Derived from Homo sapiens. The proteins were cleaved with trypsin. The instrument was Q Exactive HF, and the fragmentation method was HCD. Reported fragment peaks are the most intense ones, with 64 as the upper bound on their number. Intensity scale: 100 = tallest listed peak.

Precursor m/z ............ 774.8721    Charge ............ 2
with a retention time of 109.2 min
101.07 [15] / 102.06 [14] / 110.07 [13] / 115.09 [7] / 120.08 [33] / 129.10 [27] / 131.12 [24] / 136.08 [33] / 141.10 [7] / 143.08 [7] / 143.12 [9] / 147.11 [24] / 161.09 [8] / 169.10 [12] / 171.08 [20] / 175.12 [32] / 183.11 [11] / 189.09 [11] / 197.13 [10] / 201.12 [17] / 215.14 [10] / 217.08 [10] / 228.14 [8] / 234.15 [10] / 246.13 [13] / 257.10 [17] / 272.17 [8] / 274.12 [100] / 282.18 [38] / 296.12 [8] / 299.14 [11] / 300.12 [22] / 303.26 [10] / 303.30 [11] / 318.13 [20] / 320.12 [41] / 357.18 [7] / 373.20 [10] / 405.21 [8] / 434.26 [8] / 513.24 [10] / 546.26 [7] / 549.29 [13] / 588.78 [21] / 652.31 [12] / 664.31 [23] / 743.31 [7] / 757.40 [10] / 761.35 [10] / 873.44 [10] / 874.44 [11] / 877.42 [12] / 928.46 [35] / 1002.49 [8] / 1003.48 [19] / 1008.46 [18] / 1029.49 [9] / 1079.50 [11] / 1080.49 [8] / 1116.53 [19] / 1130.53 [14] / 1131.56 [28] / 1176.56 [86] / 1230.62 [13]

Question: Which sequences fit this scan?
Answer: LC[+57.0215]VPAMNVN[+0.9840]DSVTK
Probability correct: 95%

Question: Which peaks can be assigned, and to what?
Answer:
b2	274.12
y11	1176.56
y1-H2O	129.10
y1	147.11
y6	664.31
y11 2+	588.78
y9	1008.46
a2	246.13
y5	549.29
y8	877.42
y10	1079.50
int. PAMNV	513.24
y4	434.26